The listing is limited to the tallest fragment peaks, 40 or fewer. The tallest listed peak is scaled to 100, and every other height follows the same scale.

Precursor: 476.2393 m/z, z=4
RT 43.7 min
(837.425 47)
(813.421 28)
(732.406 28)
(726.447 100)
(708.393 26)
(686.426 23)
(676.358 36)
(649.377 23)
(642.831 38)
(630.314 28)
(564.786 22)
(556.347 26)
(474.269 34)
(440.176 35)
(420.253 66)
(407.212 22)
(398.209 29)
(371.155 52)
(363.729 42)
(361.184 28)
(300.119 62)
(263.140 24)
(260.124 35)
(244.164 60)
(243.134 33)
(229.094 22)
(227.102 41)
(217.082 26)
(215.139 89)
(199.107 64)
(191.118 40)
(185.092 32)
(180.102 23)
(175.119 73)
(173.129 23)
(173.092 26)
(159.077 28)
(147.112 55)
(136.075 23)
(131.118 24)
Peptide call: LENNFDDIKHTTLGER (fairly confident)
Molecular formula: C81H128N24O29
Theoretical neutral mass: 1900.9279 Da
Error: +0.1 ppm
Intensity explained: 27%
Bond coverage: 7 of 15
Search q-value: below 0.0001
Organism: Bos taurus
Order taken from the database: L1-E2, N3-F5, D6-K9, G14-E15
Fragment assignments:
- 175.119: y1
- 361.184: y3
- 474.269: y4
- 676.358: y6
- 813.421: y7
- 407.212: y7(2+)
- 642.831: y11(2+)
- 243.134: b2
- 398.209: y7-H2O(2+)
- 215.139: a2

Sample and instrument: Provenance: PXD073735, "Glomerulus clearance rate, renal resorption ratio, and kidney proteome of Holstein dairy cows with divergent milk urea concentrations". Organism: Bos taurus. Experimental condition: strain: German Holstein; material: kidney cortex and medulla; medium: total mixed ration, 15% crude protein. The proteins were cleaved with trypsin. The instrument was Q Exactive HF.